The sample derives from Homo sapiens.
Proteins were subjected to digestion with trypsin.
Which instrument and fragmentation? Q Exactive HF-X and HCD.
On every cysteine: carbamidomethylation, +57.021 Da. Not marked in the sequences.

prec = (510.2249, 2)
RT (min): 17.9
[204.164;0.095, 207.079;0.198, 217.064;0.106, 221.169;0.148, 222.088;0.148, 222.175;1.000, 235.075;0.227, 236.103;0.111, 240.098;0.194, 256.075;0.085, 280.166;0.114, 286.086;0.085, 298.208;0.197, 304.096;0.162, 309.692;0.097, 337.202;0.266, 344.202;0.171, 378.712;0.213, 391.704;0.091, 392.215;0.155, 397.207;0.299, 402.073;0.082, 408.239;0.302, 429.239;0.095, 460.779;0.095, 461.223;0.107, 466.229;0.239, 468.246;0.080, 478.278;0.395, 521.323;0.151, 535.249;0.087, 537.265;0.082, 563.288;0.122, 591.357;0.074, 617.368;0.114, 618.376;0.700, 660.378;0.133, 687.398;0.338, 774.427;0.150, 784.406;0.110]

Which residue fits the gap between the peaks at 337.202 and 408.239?
That is a gap of 71.037, so it matches alanine (A) (residue mass 71.037).

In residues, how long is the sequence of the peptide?
It contains 9 residues.

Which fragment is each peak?
222.175 y2; 337.202 y3; 408.239 y4; 521.323 y5; 618.376 y6; 309.692 y6^2+; 235.075 b2; 402.073 b3; 204.164 y2-H2O; 687.398 y7-H3PO4; 344.202 y7-H3PO4^2+; 774.427 y8-H3PO4; 217.064 b2-H2O; 304.096 b3-H3PO4; 207.079 a2; 397.207 PLAD internal; 468.246 PLADA internal

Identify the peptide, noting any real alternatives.
M(ox)SS(ph)PLADAK(+4)
Probability: 98%

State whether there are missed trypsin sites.
Missed cleavages: none.

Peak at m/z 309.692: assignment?
The peak at m/z 309.692 is the ion y6^2+, which here means the last 6 residues (PLADAK), charge 2+.

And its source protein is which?
Nuclear pore complex protein Nup153 (NUP153, P49790), residues 318 to 326.